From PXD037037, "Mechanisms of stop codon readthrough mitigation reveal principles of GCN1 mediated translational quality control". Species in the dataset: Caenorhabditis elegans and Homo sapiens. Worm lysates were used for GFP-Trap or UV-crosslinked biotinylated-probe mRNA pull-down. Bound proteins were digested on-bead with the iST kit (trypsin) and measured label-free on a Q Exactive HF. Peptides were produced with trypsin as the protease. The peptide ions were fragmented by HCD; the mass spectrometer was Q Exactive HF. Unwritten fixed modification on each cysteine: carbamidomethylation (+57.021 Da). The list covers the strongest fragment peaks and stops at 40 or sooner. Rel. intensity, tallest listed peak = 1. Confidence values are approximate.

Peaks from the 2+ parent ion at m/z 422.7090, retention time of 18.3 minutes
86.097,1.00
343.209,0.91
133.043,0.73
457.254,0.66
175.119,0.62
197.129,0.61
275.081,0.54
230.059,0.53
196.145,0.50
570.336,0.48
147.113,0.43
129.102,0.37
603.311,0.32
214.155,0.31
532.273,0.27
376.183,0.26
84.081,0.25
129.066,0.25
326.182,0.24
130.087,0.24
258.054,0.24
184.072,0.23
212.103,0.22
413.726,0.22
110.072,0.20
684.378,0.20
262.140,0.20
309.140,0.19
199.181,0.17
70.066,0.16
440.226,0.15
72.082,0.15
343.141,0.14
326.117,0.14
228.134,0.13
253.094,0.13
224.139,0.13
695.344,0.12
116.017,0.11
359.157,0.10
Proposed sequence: CNINPAR 99%
Calculated monoisotopic mass: 843.4021 Da
Precursor error: +1.6 ppm
Intensity explained: 49%
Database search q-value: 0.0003
Organism: Caenorhabditis elegans
Residues whose order the peaks leave open: P5-A6
Annotation:
86.097,1.00 <immonium L/I>
343.209,0.91 <y3>
133.043,0.73 <a1>
457.254,0.66 <y4>
175.119,0.62 <y1>
197.129,0.61 <unknown>
275.081,0.54 <b2>
230.059,0.53 <unknown>
196.145,0.50 <unknown>
570.336,0.48 <y5>
147.113,0.43 <unknown>
129.102,0.37 <unknown>
603.311,0.32 <unknown>
214.155,0.31 <unknown>
532.273,0.27 <unknown>
376.183,0.26 <unknown>
84.081,0.25 <unknown>
129.066,0.25 <unknown>
326.182,0.24 <y3-NH3>
130.087,0.24 <unknown>
258.054,0.24 <b2-NH3>
184.072,0.23 <unknown>
212.103,0.22 <int NP>
413.726,0.22 <unknown>
110.072,0.20 <unknown>
684.378,0.20 <y6>
262.140,0.20 <unknown>
309.140,0.19 <unknown>
199.181,0.17 <unknown>
70.066,0.16 <immonium P>
440.226,0.15 <y4-NH3>
72.082,0.15 <unknown>
343.141,0.14 <unknown>
326.117,0.14 <unknown>
228.134,0.13 <int NI>
253.094,0.13 <unknown>
224.139,0.13 <unknown>
695.344,0.12 <unknown>
116.017,0.11 <unknown>
359.157,0.10 <unknown>